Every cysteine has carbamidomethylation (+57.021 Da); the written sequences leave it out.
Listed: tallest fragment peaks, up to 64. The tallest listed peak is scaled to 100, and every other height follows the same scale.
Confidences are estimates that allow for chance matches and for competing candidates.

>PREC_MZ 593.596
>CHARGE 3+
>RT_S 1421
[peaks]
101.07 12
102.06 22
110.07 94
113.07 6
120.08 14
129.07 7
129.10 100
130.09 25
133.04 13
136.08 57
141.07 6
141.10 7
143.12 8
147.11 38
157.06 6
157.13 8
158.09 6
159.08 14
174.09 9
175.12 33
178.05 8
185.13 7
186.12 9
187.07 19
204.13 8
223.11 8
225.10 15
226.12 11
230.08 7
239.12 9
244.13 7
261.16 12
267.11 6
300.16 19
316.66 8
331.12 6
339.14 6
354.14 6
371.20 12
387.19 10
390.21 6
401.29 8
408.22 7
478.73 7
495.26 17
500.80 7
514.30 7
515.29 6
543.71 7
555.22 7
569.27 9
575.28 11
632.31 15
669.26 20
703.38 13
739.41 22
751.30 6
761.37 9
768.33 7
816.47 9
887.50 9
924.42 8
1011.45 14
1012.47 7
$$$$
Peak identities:
  147.11 y1+ +K
  261.16 y2+ +N
  408.22 y3+ +F
  495.26 y4+ +S
  632.31 y5+ +H
  316.66 y5++
  761.37 y6+ +E
  924.42 y7+ +Y
  1011.45 y8+ +S
  339.14 b3+ +NSH
  555.22 b5+ +TD
  669.26 b6+ +N
  768.33 b7+ +V
  129.10 y1-H2O+
  130.09 y1-NH3+
  244.13 y2-NH3+
  751.30 b7-NH3+
  174.09 a2+
  225.10 int(SH)
  230.08 int(DN)
  239.12 int(HT)
  267.11 int(EH)
  331.12 int(TDN)
  354.14 int(HTD)
  102.06 immonium E
  110.07 immonium H
  120.08 immonium F
  136.08 immonium Y
Best candidate: NSHTDNVSYEHSFNK
Reliability: near certain, 99%
PTMs: none; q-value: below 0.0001; Protein match: Adhesion G-protein coupled receptor G6 (ADGRG6, Q86SQ4); Protein positions: 1188-1202; Observed mass: 1777.766 Da; Order not fixed by the main ion series: N1-H3, T4-D5

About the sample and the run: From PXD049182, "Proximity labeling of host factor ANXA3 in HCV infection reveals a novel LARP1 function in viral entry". Recorded for this sample: organism: Homo sapiens; hepatitis C virus; strain: Huh7.5; material: cell lysate streptavidin pull-down; extract: biotinylated proteins, streptavidin enrichment, in-gel trypsin digest. Digestion of the proteins employed trypsin. The instrument was Q Exactive, and the fragmentation method was HCD.